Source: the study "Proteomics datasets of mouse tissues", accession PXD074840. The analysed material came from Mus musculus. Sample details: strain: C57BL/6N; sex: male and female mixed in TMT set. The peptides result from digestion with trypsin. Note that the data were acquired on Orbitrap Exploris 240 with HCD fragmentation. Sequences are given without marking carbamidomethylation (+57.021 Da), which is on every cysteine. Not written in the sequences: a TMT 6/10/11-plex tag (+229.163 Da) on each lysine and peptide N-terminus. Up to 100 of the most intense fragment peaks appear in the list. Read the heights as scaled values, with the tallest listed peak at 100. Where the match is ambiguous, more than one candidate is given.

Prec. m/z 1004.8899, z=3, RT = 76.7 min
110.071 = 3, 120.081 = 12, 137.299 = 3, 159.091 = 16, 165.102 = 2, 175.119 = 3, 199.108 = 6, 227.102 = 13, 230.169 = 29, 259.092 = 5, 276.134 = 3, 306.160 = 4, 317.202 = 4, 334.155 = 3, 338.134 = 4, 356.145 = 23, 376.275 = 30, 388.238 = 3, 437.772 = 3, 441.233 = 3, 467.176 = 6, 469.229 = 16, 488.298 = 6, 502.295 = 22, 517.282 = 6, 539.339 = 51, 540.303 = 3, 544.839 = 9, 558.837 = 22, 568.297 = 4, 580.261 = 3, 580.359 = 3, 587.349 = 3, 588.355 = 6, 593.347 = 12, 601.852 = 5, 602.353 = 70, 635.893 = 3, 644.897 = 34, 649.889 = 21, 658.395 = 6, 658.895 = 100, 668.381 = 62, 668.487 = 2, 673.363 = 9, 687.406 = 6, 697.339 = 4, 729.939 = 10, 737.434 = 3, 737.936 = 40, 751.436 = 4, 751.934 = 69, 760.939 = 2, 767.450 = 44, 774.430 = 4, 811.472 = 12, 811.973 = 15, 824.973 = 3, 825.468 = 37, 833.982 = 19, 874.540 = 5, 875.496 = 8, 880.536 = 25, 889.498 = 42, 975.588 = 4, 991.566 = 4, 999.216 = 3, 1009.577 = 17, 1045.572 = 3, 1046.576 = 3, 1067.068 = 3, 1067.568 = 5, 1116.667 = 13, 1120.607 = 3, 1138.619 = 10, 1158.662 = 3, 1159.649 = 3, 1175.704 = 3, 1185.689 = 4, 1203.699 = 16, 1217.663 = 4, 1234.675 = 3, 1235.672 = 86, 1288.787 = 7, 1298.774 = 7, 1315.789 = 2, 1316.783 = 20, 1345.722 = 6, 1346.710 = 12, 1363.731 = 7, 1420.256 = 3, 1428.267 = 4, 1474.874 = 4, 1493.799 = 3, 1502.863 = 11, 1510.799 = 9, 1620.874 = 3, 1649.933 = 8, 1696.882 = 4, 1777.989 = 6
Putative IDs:
1. SAEKEISLWFQPEELVEYK, 99%
Modified residues: only the fixed ones
Formula: C132[13C]12H221N26[15N]3O40
Theoretical neutral mass: 3011.6464 Da
Error: +0.5 ppm
Explained intensity: 80%
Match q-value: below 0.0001
Protein: Nucleoside diphosphate kinase A (Nme1, P15532)
Location: 125-143
Organism: Mus musculus
Observed mass: 3011.648 Da
Matched peaks:
376.275 → y1
539.339 → y2
668.381 → y3
767.450 → y4
880.536 → y5
1009.577 → y6
1138.619 → y7
1235.672 → y8
1363.731 → y9
1510.799 → y10
1696.882 → y11
317.202 → b1
388.238 → b2
517.282 → b3
874.540 → b4
437.772 → b4²⁺
502.295 → b5²⁺
1116.667 → b6
558.837 → b6²⁺
1203.699 → b7
602.353 → b7²⁺
1316.783 → b8
658.895 → b8²⁺
1502.863 → b9
751.934 → b9²⁺
1649.933 → b10
825.468 → b10²⁺
1777.989 → b11
889.498 → b11²⁺
1067.068 → b14²⁺
991.566 → y6-H2O
1120.607 → y7-H2O
1217.663 → y8-H2O
1345.722 → y9-H2O
1346.710 → y9-NH3
673.363 → y9-H2O²⁺
1185.689 → b7-H2O
593.347 → b7-H2O²⁺
1298.774 → b8-H2O
649.889 → b8-H2O²⁺
1175.704 → a7
1288.787 → a8
1474.874 → a9
999.216 → parent-NH3³⁺
199.108 → PE-CO internal
227.102 → PE internal
259.092 → EE internal
276.134 → FQ internal
306.160 → WF-CO internal
334.155 → WF internal
338.134 → PEE-H2O internal
356.145 → PEE internal
469.229 → PEEL internal
568.297 → PEELV internal
697.339 → PEELVE internal
120.081 → Imm-F
159.091 → Imm-W
230.169 → whole tag
1067.568 → b14²⁺+i